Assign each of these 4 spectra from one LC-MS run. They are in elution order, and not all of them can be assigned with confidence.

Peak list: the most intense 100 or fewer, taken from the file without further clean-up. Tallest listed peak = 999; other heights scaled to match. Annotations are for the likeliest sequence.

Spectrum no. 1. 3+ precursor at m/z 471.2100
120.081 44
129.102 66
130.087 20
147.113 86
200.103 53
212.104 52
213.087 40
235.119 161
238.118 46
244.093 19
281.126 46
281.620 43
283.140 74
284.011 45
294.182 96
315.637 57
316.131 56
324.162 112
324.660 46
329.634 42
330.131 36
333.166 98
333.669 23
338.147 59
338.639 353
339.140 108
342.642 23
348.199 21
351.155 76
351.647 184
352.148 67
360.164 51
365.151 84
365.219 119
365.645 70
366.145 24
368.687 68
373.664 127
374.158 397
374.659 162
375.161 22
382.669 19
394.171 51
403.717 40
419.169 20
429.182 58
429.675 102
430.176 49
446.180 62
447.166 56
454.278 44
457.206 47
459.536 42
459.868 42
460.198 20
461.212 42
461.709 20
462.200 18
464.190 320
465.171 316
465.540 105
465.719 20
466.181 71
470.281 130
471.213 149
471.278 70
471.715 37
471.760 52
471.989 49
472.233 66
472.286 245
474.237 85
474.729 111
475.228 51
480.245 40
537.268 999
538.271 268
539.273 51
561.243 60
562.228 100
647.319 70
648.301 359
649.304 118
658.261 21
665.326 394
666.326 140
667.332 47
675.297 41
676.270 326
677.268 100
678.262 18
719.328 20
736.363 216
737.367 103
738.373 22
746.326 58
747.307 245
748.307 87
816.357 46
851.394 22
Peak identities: 147.113 = y1 | 294.182 = y2 | 365.219 = y3 | 480.245 = y4 | 537.268 = y5 | 665.326 = y6 | 333.166 = y6^2 | 736.363 = y7 | 368.687 = y7^2 | 851.394 = y8 | 474.729 = y9^2 | 235.119 = b2 | 464.190 = b4 | 561.243 = b5 | 281.126 = b5^2 | 676.270 = b6 | 338.639 = b6^2 | 747.307 = b7 | 374.158 = b7^2 | 129.102 = y1-H2O | 130.087 = y1-NH3 | 647.319 = y6-H2O | 648.301 = y6-NH3 | 324.162 = y6-H2O^2 | 465.719 = y9-H2O^2 | 446.180 = b4-H2O | 447.166 = b4-NH3 | 658.261 = b6-H2O | 329.634 = b6-H2O^2 | 365.151 = b7-H2O^2 | 365.645 = b7-NH3^2 | 429.182 = b8-H2O^2 | 429.675 = b8-NH3^2 | 465.540 = parent-NH3^3 | 471.213 = parent^3 | 200.103 = internal AQ | 213.087 = internal DP | 244.093 = internal GDA | 120.081 = imm(F) | 324.660 = y6-H2O^2 M+1 | 333.669 = y6^2 M+1 | 339.140 = b6^2 M+1 | 366.145 = b7-NH3^2 M+1 | 374.659 = b7^2 M+1 | 375.161 = b7^2 M+2 | 430.176 = b8-NH3^2 M+1 | 475.228 = y9^2 M+1 | 538.271 = y5 M+1 | 539.273 = y5 M+2 | 649.304 = y6-NH3 M+1 | 666.326 = y6 M+1 | 667.332 = y6 M+2 | 677.268 = b6 M+1 | 737.367 = y7 M+1 | 738.373 = y7 M+2 | 748.307 = b7 M+1
Possible sequences:
  PHNDPN[Deamidated]AQGDAFK, 0.90
Monoisotopic mass: 1410.6164 Da
Precursor error: -5.8 ppm

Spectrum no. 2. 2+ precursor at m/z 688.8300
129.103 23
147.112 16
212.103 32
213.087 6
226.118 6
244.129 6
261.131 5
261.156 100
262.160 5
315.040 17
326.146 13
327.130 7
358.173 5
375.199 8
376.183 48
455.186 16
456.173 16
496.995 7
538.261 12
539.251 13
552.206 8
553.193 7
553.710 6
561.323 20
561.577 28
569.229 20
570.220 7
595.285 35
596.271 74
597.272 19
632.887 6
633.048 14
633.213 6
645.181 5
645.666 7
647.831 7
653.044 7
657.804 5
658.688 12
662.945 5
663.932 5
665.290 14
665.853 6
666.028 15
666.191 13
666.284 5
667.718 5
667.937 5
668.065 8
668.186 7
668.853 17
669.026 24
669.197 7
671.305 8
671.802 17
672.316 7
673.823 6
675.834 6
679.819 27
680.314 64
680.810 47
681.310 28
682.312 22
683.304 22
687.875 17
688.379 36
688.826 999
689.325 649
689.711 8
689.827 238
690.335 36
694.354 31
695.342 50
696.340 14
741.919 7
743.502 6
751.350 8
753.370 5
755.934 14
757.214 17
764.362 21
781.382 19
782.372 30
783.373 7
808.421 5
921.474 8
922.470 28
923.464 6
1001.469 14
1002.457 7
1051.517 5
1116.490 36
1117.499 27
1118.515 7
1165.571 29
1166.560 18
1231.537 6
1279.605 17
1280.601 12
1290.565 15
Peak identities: 147.112 = y1 | 261.156 = y2 | 375.199 = y3 | 538.261 = y4 | 595.285 = y5 | 694.354 = y6 | 922.470 = y8 | 1051.517 = y9 | 1165.571 = y10 | 1279.605 = y11 | 212.103 = b2 | 326.146 = b3 | 455.186 = b4 | 570.220 = b5 | 683.304 = b6 | 782.372 = b7 | 1002.457 = b9 | 1116.490 = b10 | 129.103 = y1-H2O | 244.129 = y2-NH3 | 358.173 = y3-NH3 | 552.206 = b5-H2O | 553.193 = b5-NH3 | 665.290 = b6-H2O | 666.284 = b6-NH3 | 764.362 = b7-H2O | 679.819 = parent-H2O^2 | 680.314 = parent-NH3^2 | 688.826 = parent^2 | 262.160 = y2 M+1 | 680.810 = parent-NH3^2 M+1 | 681.310 = parent-NH3^2 M+2 | 689.325 = parent^2 M+1 | 689.827 = parent^2 M+2 | 783.373 = b7 M+1 | 1117.499 = b10 M+1 | 1280.601 = y11 M+1
Possible sequences:
  PNNEN[Deamidated]IVGYNNK, 0.75
  PNN[Deamidated]ENIVGYNNK, 0.20
Localization is not certain.

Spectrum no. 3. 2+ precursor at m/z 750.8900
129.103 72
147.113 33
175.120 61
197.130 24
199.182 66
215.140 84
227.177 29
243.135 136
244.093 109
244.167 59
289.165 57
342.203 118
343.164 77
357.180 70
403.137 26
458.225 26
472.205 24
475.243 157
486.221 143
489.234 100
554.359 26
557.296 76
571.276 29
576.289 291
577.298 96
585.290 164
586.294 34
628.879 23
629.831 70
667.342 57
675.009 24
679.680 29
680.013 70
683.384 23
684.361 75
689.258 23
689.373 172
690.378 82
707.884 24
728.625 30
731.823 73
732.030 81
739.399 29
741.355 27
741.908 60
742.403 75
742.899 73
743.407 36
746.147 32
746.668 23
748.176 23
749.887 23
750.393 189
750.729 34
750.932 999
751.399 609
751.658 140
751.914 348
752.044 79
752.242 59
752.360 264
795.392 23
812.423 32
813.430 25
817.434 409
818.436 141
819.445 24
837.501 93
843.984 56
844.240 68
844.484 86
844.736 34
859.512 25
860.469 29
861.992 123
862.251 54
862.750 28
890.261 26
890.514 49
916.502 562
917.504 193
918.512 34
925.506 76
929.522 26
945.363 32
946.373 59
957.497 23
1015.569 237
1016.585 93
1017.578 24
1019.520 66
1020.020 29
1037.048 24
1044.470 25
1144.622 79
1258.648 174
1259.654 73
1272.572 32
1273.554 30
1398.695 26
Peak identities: 175.120 = y1 | 289.165 = y2 | 475.243 = y3 | 576.289 = y4 | 689.373 = y5 | 817.434 = y6 | 916.502 = y7 | 1015.569 = y8 | 1144.622 = y9 | 1258.648 = y10 | 629.831 = y10^2 | 243.135 = b2 | 357.180 = b3 | 486.221 = b4 | 585.290 = b5 | 684.361 = b6 | 812.423 = b7 | 925.506 = b8 | 458.225 = y3-NH3 | 667.342 = b6-NH3 | 795.392 = b7-NH3 | 215.140 = a2 | 557.296 = a5 | 244.093 = internal EN | 343.164 = internal NEV | 472.205 = internal ENEV | 577.298 = y4 M+1 | 586.294 = b5 M+1 | 690.378 = y5 M+1 | 813.430 = b7 M+1 | 818.436 = y6 M+1 | 819.445 = y6 M+2 | 917.504 = y7 M+1 | 918.512 = y7 M+2 | 1259.654 = y10 M+1
Possible sequences:
  IENEVVQITWNR, 0.90
Monoisotopic mass: 1499.7732 Da
Precursor error: -5.2 ppm

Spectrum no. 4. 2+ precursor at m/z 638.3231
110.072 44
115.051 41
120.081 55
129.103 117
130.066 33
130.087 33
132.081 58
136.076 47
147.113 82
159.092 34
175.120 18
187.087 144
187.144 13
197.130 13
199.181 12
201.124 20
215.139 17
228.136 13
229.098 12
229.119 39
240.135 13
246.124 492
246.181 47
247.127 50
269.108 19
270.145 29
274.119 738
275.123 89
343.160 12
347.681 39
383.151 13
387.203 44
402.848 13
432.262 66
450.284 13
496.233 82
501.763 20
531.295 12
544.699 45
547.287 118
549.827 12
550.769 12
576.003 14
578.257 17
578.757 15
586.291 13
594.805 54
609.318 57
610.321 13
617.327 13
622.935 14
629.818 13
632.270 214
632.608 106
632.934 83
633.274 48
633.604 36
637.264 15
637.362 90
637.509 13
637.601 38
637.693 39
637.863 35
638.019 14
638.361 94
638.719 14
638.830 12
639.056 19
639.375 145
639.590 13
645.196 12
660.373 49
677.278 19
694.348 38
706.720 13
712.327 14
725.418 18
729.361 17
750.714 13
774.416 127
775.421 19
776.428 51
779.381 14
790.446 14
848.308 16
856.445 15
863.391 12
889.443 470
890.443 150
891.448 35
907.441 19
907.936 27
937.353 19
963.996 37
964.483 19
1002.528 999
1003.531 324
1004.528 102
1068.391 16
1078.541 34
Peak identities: 147.113 = y1 | 246.181 = y2 | 432.262 = y3 | 547.287 = y4 | 660.373 = y5 | 774.416 = y6 | 889.443 = y7 | 1002.528 = y8 | 501.763 = y8^2 | 594.805 = y9^2 | 274.119 = b2 | 387.203 = b3 | 729.361 = b6 | 129.103 = y1-H2O | 130.087 = y1-NH3 | 586.291 = y9-NH3^2 | 712.327 = b6-NH3 | 246.124 = a2 | 201.124 = internal LD-CO | 228.136 = internal NI | 229.119 = internal LD | 343.160 = internal LDN | 159.092 = imm(W) | 247.127 = a2 M+1 | 275.123 = b2 M+1 | 775.421 = y6 M+1 | 890.443 = y7 M+1 | 891.448 = y7 M+2 | 1003.531 = y8 M+1 | 1004.528 = y8 M+2
Possible sequences:
  SWLDNIDWVK, 0.99
Monoisotopic mass: 1274.6295 Da
Precursor error: +1.7 ppm

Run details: The sample originates from Homo sapiens. Fragmented by HCD.